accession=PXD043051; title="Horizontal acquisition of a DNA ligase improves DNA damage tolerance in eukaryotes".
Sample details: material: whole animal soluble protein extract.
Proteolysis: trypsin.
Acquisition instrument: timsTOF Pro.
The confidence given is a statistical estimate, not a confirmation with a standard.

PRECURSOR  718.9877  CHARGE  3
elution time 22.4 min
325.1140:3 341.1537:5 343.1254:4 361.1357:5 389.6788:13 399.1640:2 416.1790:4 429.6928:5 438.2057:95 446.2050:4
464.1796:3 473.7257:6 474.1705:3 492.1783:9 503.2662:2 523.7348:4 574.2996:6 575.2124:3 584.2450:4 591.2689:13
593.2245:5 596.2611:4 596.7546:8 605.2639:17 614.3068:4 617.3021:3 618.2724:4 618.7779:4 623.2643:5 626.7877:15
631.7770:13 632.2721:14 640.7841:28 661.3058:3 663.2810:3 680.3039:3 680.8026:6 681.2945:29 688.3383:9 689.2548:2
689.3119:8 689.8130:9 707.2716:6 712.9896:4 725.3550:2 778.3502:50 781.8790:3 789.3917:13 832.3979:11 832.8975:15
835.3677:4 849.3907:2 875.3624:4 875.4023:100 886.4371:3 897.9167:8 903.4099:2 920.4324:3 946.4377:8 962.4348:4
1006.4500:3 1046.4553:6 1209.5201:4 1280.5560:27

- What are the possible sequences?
    SGSEMTNKPNYAPPPGAGQHD 0.99

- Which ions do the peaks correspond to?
  * 875.40 = y9
* 438.21 = y9 2+
* 778.35 = y8
* 681.29 = y7
* 640.78 = b12 2+
* 1280.56 = b12
* 605.26 = b11 2+
* 832.90 = y16 2+ M+1
* 632.27 = b12-NH3 2+
* 631.78 = b12-H2O 2+
* 389.68 = y8 2+
* 832.40 = y16 2+
* 492.18 = b5
* 689.81 = b13 2+ M+1
* 897.92 = y17 2+
* 596.75 = b11-NH3 2+
* 689.31 = b13 2+
* 946.44 = y10
* 473.73 = y10 2+
* 1046.46 = b10
* 707.27 = b7
* 680.80 = b13-NH3 2+
* 593.22 = b6
* 341.15 = y7 2+
* 361.14 = b4
* 429.69 = y9-NH3 2+
* 835.37 = b8
* 1209.52 = b11
* 343.13 = b4-H2O
* 446.21 = internal PNYA
* 962.43 = y18 2+
* 523.73 = b10 2+
* 712.99 = precursor-H2O 3+
* 596.26 = b11-H2O 2+
* 584.25 = y6
* 680.30 = b13-H2O 2+
* 781.88 = y15 2+
* 575.21 = b6-H2O
* 474.17 = b5-H2O
* 464.18 = a5
* 663.28 = y7-H2O
* 689.25 = b7-H2O
* 503.27 = internal KPNY
* 399.16 = y3

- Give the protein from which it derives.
  LIM zinc-binding domain-containing protein (BJG266_LOCUS14752, A0A819C2I6, Adineta steineri), residues 93 to 113.

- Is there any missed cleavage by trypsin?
  Count: 0.

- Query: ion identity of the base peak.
  That's y9 at m/z 875.4023, in other words the last 9 residues (PPPGAGQHD), charge 1+.